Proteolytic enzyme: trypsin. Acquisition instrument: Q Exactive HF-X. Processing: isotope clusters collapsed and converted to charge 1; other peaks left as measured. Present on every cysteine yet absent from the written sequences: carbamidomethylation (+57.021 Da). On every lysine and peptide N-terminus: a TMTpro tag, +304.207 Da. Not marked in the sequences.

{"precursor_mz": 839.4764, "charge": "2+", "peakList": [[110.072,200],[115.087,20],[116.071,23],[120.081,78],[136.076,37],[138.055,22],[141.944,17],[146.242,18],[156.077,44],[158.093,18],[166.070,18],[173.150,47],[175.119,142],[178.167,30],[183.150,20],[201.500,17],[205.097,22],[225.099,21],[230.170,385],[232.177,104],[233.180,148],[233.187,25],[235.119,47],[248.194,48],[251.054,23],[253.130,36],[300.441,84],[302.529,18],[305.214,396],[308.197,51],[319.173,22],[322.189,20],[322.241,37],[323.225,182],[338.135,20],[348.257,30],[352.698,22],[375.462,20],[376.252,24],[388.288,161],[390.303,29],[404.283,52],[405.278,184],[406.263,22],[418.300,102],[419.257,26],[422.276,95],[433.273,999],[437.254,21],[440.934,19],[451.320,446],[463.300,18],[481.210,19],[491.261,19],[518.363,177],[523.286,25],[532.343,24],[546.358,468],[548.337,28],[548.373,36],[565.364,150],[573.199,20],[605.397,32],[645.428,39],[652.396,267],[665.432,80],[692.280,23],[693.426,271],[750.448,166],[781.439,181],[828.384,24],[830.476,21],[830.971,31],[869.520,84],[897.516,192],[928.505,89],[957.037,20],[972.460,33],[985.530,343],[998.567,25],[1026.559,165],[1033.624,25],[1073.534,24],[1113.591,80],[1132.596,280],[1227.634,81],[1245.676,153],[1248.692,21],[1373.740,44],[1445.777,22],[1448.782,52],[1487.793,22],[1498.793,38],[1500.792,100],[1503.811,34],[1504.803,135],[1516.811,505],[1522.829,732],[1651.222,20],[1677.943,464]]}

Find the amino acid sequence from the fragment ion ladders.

From precursor m/z 839.4764 and charge 2+, the neutral mass comes to 1676.938 Da.

y ladder, read from the C-terminal end, beginning with water plus a proton (19.018):
y1 451.320: +432.302 = K(+304.21)
y2 565.364: +114.044 = N
y3 652.396: +87.032 = S
y4 781.439: +129.043 = E
y5 928.505: +147.066 = F
y6 985.530: +57.025 = G
y7 1132.596: +147.066 = F
y8 1245.676: +113.080 = L/I
Spacing between the final y ion and MH+: 432.27 = Q with the terminal +304.21

Start at 1.007 (a proton) and follow the b series from the N-terminus:
b1 433.273: +432.266 = Q with the terminal +304.21
b2 546.358: +113.085 = L/I
b3 693.426: +147.068 = F
b4 750.448: +57.022 = G
b5 897.516: +147.068 = F
b6 1026.559: +129.043 = E
b7 1113.591: +87.032 = S
b8 1227.634: +114.043 = N
From the final b ion to the full peptide (MH+, water subtracted): 432.30 = K(+304.21)

QIFGFESNK is the matched peptide, and its calculated mass is 1676.938 Da. The steps do not tell L from I, so the letters chosen there are not shown by the ladders.

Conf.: high, 99%
Peak labels: imm F at 120.081 | int FG at 205.097 | cleaved tag at 305.214 | a1 at 405.278 | b1 at 433.273 | y1 at 451.320 | int FGFE at 481.210 | a2 at 518.363 | b2 at 546.358 | y2-NH3 at 548.337 | y2 at 565.364 | y3 at 652.396 | a3 at 665.432 | b3 at 693.426 | b4 at 750.448 | y4 at 781.439 | precursor-H2O++ at 830.476 | precursor-NH3++ at 830.971 | a5 at 869.520 | b5 at 897.516 | y5 at 928.505 | y6 at 985.530 | a6 at 998.567 | b6 at 1026.559 | b7 at 1113.591 | y7 at 1132.596 | b8 at 1227.634 | y8 at 1245.676 | precursor at 1677.943